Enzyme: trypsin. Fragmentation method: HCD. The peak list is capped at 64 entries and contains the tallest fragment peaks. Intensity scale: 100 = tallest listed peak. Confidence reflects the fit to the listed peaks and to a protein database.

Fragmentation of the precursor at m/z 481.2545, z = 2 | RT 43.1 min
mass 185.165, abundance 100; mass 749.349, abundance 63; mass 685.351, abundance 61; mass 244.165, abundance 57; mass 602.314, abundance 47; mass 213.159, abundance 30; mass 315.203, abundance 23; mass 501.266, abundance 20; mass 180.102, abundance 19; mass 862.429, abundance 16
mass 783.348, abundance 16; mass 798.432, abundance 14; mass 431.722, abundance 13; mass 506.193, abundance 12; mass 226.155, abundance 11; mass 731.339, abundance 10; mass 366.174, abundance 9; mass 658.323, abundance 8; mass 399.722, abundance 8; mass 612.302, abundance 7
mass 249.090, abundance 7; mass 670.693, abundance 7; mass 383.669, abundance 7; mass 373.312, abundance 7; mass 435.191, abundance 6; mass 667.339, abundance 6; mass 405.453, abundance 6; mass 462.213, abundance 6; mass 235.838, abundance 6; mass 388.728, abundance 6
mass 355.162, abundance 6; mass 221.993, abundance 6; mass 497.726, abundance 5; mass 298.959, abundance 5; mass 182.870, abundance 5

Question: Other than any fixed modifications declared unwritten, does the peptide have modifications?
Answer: Yes, namely oxidation on M3.

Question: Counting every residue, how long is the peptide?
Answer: Number of residues: 9.

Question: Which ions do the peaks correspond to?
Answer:
244.165 y2
315.203 y3
501.266 y5
602.314 y6
749.349 y7
862.429 y8
431.722 y8++
213.159 b2
226.155 y2-H2O
685.351 y7-CH4SO
731.339 y7-H2O
366.174 y7-H2O++
798.432 y8-CH4SO
399.722 y8-CH4SO++
185.165 a2
249.090 internal M[+15.9949]T
355.162 internal GEAP

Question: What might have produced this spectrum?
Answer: VLM[+15.9949]TGEAPK, confident, 99%